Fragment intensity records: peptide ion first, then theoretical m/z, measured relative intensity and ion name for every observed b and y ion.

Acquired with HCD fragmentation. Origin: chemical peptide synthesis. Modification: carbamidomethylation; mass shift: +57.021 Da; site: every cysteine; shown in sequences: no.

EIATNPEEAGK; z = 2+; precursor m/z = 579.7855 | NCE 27
pk 147.113 0.01 [y1], pk 204.134 0.06 [y2], pk 243.134 0.21 [b2], pk 275.171 0.08 [y3], pk 314.171 0.06 [b3],
pk 315.658 0.02 [y6^2], pk 372.680 0.05 [y7^2], pk 404.214 0.05 [y4], pk 415.219 0.02 [b4], pk 423.204 0.07 [y8^2],
pk 458.722 0.07 [y9^2], pk 515.264 0.01 [y10^2], pk 529.262 0.02 [b5], pk 533.257 0.02 [y5], pk 630.309 1.00 [y6],
pk 744.352 0.40 [y7], pk 845.400 0.31 [y8], pk 916.437 0.68 [y9]

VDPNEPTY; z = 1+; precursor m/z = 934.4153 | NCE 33
pk 182.081 0.06 [y1], pk 283.129 0.38 [y2], pk 380.182 1.00 [y3], pk 426.198 0.06 [b4], pk 509.224 0.09 [y4],
pk 555.241 0.28 [b5], pk 720.320 0.26 [y6], pk 753.341 0.07 [b7]

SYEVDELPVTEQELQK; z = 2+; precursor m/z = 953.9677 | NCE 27
pk 147.113 0.01 [y1], pk 251.103 0.12 [b2], pk 275.171 0.02 [y2], pk 380.145 0.20 [b3], pk 388.255 0.02 [y3],
pk 479.214 0.06 [b4], pk 517.298 0.02 [y4], pk 536.288 0.02 [y9^2], pk 594.241 0.04 [b5], pk 645.357 0.04 [y5],
pk 723.283 0.09 [b6], pk 774.399 0.04 [y6], pk 836.367 0.07 [b7], pk 875.447 0.09 [y7], pk 974.515 0.02 [y8],
pk 1071.568 1.00 [y9], pk 1184.652 0.13 [y10], pk 1313.695 0.05 [y11], pk 1428.722 0.14 [y12], pk 1527.790 0.05 [y13],
pk 1656.833 0.01 [y14]

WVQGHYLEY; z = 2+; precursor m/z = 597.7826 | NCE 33
pk 182.081 1.00 [y1], pk 286.155 0.33 [b2], pk 304.651 0.05 [b5^2], pk 311.124 0.07 [y2], pk 386.182 0.07 [b6^2],
pk 414.214 0.11 [b3], pk 471.235 0.25 [b4], pk 608.294 0.29 [b5], pk 724.330 0.21 [y5], pk 771.357 0.39 [b6],
pk 781.352 0.16 [y6], pk 884.441 0.29 [b7], pk 909.410 0.26 [y7], pk 1008.479 0.28 [y8], pk 1013.484 0.25 [b8]